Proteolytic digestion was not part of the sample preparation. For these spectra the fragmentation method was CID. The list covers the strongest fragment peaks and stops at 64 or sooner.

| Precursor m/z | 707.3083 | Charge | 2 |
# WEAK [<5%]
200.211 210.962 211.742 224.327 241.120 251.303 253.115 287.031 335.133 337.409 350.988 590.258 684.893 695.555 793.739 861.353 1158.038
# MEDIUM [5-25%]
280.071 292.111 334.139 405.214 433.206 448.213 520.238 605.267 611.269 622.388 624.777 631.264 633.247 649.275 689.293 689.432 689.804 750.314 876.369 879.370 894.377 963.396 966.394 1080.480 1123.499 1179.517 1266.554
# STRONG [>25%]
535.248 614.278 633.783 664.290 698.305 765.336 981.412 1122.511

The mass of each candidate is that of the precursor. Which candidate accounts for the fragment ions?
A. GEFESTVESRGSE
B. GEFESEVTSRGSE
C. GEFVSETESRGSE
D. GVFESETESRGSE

C, namely GEFVSETESRGSE.

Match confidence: secure, 99%
Peak annotations:
y(3)+: 292.111
y(4)+: 448.213
y(5)+: 535.248
y(6)+: 664.290
y(7)+: 765.336
y(8)+: 894.377
y(9)+: 981.412
y(10)+: 1080.480
y(11)++: 614.278
b(3)+: 334.139
b(4)+: 433.206
b(5)+: 520.238
b(6)+: 649.275
b(8)+: 879.370
b(9)+: 966.394
b(10)+: 1122.511
b(11)+: 1179.517
b(11)++: 590.258
b(12)+: 1266.554
b(12)++: 633.783
y(8)-H2O+: 876.369
y(9)-H2O+: 963.396
y(11)-H2O++: 605.267
b(6)-H2O+: 631.264
b(8)-H2O+: 861.353
b(12)-H2O++: 624.777
a(4)+: 405.214
precursor-H2O++: 698.305